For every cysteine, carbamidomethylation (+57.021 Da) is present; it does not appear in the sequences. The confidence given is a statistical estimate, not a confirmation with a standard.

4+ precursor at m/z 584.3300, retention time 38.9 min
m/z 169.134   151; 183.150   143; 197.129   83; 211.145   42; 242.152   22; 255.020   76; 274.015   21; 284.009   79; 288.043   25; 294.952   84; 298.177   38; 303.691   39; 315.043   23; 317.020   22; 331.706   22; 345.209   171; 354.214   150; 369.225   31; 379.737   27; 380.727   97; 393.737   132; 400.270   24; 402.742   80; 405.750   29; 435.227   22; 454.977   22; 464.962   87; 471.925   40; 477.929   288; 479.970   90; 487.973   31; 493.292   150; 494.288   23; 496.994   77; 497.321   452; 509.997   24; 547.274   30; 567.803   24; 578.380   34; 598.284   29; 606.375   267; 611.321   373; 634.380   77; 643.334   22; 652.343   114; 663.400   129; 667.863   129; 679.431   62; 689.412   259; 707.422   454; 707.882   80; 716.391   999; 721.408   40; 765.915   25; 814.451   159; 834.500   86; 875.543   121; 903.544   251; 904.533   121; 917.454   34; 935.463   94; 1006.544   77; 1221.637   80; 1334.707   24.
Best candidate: RPPAALTPVPLSQGDLSHPPRK
Conf.: fairly confident, 90%
Other contenders: n/a
Mods: none; Molecular formula: C104H172N32O29; Theoretical neutral mass: 2333.2968 Da; Precursor error: -2.5 ppm; Intensity explained: 78%; Backbone bonds with an ion: 14 of 21; Organism: Homo sapiens; Neutral mass: 2333.291 Da; Residues the ladder does not order: R1-A5, G14-D15, P20-K22
Ion assignments:
- 716.391: y13 2+
- 707.422: b7
- 497.321: y4
- 611.321: y11 2+
- 477.929: y13 3+
- 606.375: b6
- 689.412: b7-H2O
- 903.544: b9
- 345.209: b7-H2O 2+
- 814.451: y15 2+
- 169.134: internal PV-CO
- 493.292: b5
- 354.214: b7 2+
- 183.150: internal PL-CO
- 393.737: b8-H2O 2+
- 667.863: y12 2+
- 875.543: a9
- 834.500: y7
- 197.129: internal PV
- 402.742: b8 2+
- 1221.637: y11
- 707.882: y13-NH3 2+
- 1006.544: y9
- 634.380: y5
- 679.431: a7
- 211.145: internal PL
- 721.408: y6
- 303.691: b6 2+
- 298.177: internal TPV
- 578.380: a6
- 598.284: internal PLSQGD
- 567.803: y10 2+
- 400.270: y3

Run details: The origin of the sample is Homo sapiens. Precursors were fragmented using HCD.